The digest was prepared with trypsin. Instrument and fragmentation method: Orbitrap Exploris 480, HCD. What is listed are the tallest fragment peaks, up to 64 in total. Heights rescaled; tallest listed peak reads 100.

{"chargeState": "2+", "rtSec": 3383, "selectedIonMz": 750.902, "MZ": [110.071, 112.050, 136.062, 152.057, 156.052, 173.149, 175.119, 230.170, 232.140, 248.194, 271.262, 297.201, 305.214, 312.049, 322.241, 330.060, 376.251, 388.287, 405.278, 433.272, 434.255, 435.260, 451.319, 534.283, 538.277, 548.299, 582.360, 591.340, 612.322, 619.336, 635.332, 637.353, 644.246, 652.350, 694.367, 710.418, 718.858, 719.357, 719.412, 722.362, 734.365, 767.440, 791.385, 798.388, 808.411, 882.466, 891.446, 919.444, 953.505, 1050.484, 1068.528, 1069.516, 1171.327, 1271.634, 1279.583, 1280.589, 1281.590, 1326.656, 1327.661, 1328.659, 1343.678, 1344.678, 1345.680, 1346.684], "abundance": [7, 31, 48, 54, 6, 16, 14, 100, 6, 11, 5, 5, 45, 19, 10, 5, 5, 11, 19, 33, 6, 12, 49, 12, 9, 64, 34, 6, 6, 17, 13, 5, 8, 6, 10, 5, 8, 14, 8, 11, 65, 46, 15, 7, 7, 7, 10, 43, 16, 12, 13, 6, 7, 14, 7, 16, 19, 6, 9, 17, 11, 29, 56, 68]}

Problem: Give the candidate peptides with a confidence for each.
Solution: [TMTpro]-QDADGQMK[TMTpro] 99%

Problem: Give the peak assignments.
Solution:
305.21,cleaved tag
405.28,a1
433.27,b1
451.32,y1
548.30,b2
582.36,y2
591.34,a3
619.34,b3
710.42,y3
734.37,b4
767.44,y4
791.39,b5
882.47,y5
891.45,a6
919.44,b6
953.51,y6
1050.48,b7
1068.53,y7

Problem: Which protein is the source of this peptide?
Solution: Rho-associated protein kinase 2 (ROCK2, O75116), residues 853 to 860.